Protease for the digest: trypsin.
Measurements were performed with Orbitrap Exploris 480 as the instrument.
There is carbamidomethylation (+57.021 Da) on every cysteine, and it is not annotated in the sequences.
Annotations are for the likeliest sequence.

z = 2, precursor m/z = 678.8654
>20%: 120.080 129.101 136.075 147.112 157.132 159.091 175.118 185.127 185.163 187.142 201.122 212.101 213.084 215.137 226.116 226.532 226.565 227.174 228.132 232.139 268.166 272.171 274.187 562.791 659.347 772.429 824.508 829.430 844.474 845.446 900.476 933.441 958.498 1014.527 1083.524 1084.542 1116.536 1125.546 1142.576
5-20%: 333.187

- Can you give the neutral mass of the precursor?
  Result 1355.716 Da; calc: (m/z − 1.00728) × 2.

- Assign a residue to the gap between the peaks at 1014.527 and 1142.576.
  Subtraction gives 128.049, which matches the residue mass of glutamine (Q) (128.059).

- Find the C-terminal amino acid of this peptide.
  Arginine, written R.

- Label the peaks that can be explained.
  175.118 is y1 +R; 232.139 is y2 +G; 659.347 is y6; 772.429 is y7 +I; 900.476 is y8 +Q; 1014.527 is y9 +N; 1142.576 is y10 +Q; 215.137 is b2 +TL; 1125.546 is y10-NH3; 562.791 is y10-H2O++; 187.142 is a2; 228.132 is int AVG

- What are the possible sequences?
  TLQNQIEQAVGR
How sure: near certain